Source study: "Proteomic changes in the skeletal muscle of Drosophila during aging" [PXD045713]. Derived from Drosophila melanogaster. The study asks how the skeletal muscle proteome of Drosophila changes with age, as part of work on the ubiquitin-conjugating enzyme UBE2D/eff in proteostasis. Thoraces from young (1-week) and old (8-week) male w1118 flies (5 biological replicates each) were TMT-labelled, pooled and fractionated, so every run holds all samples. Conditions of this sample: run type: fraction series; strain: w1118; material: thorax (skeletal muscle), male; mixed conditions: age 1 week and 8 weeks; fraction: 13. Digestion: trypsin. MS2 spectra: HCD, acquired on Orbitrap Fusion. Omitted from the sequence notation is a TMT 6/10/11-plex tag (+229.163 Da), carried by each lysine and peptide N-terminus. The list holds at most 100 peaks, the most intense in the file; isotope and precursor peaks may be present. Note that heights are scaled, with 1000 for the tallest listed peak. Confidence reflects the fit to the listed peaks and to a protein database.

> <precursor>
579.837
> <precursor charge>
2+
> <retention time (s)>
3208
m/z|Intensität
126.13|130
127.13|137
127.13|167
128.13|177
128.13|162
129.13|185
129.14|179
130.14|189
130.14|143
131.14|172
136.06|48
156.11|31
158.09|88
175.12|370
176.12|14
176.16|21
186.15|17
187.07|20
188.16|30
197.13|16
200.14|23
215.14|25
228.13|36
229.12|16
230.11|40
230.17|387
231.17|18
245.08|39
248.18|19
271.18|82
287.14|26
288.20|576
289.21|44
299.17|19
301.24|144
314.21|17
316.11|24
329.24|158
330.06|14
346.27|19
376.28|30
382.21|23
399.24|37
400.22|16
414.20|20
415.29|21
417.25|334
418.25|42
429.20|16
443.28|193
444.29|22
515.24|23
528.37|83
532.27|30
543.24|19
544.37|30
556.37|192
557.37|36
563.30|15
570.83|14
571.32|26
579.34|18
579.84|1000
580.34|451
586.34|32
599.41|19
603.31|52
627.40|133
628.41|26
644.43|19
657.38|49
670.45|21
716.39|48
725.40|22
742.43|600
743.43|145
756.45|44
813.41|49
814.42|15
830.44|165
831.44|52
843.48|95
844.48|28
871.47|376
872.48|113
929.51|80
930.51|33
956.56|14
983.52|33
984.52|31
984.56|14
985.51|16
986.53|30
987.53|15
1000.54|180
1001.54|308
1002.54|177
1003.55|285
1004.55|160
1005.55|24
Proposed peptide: VNLADEIR
How sure: almost certain
Alternatives: none in contention
Mods: only the fixed ones
Calculated mass: 1157.6607 Da
Bonds covered: 7 of 7
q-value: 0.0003
Stretches of unproven order: none
Annotation:
175.12,y1
288.20,y2
417.25,y3
532.27,y4
603.31,y5
716.39,y6
830.44,y7
329.24,b1
443.28,b2
556.37,b3
627.40,b4
742.43,b5
871.47,b6
984.56,b7
158.09,y1-NH3
271.18,y2-NH3
399.24,y3-H2O
400.22,y3-NH3
515.24,y4-NH3
813.41,y7-NH3
725.40,b5-NH3
301.24,a1
415.29,a2
528.37,a3
599.41,a4
843.48,a6
956.56,a7
570.83,parent-H2O^2
571.32,parent-NH3^2
579.84,parent^2
187.07,internal AD
200.14,internal NL-CO
228.13,internal NL
245.08,internal DE
299.17,internal NLA
316.11,internal ADE
414.20,internal NLAD
429.20,internal LADE
230.17,intact tag
126.13,tag reporter
127.13,tag reporter
127.13,tag reporter
128.13,tag reporter
128.13,tag reporter
129.13,tag reporter
129.14,tag reporter
130.14,tag reporter
130.14,tag reporter
131.14,tag reporter
176.12,y1 isotope
231.17,intact tag isotope
289.21,y2 isotope
418.25,y3 isotope
444.29,b2 isotope
557.37,b3 isotope
580.34,parent^2 isotope
628.41,b4 isotope
743.43,b5 isotope
814.42,y7-NH3 isotope
831.44,y7 isotope
844.48,a6 isotope
872.48,b6 isotope